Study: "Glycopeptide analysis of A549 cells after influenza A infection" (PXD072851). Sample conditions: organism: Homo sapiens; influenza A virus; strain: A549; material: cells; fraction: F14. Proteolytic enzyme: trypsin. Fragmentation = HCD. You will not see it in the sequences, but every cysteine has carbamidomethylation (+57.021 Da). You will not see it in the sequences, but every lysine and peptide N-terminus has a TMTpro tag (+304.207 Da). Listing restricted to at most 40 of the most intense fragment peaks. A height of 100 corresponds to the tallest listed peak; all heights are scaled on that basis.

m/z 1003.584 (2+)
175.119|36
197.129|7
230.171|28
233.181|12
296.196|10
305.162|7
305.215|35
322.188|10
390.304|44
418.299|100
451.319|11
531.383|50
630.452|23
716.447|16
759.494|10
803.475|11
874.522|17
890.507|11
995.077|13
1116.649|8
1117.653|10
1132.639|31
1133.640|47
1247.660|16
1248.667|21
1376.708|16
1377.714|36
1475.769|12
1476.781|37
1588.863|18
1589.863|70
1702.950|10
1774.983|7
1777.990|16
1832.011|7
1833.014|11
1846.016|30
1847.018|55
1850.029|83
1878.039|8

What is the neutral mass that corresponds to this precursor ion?
In daltons, 2005.153, from (m/z − 1.00728) × 2.

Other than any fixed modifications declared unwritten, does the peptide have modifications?
Negative.

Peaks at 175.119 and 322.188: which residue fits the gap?
gap=147.069; residue=phenylalanine (F); residue mass=147.068

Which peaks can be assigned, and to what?
y1 = 175.119; internal PV = 197.129; internal PVV = 296.196; y2-NH3 = 305.162; cleaved tag = 305.215; y2 = 322.188; a1 = 390.304; b1 = 418.299; b2 = 531.383; b3 = 630.452; y6 = 716.447; b4 = 759.494; y7 = 803.475; b5 = 874.522; y8 = 890.507; b7 = 1116.649; b7 M+1 = 1117.653; y10 = 1132.639; y11 = 1247.660; y11 M+1 = 1248.667; y12 = 1376.708; y13 = 1475.769; y14 = 1588.863

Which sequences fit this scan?
ILVEDELSSPVVVFR
Confidence: very strong

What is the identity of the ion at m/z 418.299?
It is b1 at m/z 418.299: the first residue (I), charge 1+.

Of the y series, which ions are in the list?
y1, y2, y6, y7, y8, y10, y11, y12, y13 and y14.

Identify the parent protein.
Pyridoxal-dependent decarboxylase domain-containing protein 1 (PDXDC1, Q6P996, Homo sapiens), residues 379 to 393 (shared; other genes: 1).

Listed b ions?
b1, b2, b3, b4, b5 and b7.